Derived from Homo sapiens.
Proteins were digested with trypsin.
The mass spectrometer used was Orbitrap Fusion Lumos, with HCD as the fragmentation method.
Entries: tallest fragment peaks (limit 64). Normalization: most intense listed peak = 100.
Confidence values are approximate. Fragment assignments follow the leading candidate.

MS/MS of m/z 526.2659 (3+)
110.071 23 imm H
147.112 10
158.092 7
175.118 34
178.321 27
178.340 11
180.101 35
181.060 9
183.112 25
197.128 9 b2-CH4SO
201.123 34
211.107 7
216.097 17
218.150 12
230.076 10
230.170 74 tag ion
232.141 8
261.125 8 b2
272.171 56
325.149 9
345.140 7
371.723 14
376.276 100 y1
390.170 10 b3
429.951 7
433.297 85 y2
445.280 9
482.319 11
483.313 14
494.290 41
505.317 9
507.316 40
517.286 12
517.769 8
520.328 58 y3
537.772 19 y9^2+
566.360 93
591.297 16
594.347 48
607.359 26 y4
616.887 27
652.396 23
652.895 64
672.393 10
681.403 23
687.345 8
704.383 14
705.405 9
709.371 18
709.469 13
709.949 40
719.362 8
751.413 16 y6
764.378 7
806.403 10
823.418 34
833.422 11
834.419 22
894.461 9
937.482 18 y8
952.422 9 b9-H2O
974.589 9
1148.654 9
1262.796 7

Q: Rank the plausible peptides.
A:
#1 LM[Oxidation]ELHGEGSSSGK[TMT6plex] - 0.99

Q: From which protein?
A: Small ribosomal subunit protein eS1 (RPS3A, P61247), residues 228 to 240.